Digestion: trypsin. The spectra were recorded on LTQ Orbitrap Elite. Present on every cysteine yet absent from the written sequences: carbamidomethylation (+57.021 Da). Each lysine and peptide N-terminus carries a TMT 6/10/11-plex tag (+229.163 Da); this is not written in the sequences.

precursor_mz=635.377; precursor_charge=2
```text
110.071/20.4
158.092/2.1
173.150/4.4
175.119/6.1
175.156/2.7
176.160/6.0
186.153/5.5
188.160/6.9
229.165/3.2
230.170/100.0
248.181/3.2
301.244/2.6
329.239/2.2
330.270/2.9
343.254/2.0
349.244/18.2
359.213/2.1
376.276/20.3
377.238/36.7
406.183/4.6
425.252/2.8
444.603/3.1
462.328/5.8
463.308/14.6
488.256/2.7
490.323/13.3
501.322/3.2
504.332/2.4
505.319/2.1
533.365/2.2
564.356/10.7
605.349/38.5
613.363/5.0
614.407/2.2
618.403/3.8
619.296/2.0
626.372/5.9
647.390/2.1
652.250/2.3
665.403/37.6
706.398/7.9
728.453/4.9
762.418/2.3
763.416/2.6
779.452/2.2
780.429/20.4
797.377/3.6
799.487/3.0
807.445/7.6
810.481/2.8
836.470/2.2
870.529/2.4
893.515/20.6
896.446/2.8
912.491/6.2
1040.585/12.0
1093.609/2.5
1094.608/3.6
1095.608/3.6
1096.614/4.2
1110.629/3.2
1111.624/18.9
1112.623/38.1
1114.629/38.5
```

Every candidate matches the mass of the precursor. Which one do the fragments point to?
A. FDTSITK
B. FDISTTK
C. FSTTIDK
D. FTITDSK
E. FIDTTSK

Option E. Count the b and y ions that match: 3 for A, 5 for B, 4 for C, 5 for D and 11 for E.

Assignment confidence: almost certain
Ions assigned: 230.170 cleaved tag | 349.244 a1+ | 376.276 y1+ | 377.238 b1+ | 462.328 a2+ | 463.308 y2+ | 490.323 b2+ | 564.356 y3+ | 605.349 b3+ | 626.372 parent-H2O++ | 647.390 y4-H2O+ | 665.403 y4+ | 706.398 b4+ | 762.418 y5-H2O+ | 779.452 a5+ | 780.429 y5+ | 807.445 b5+ | 893.515 y6+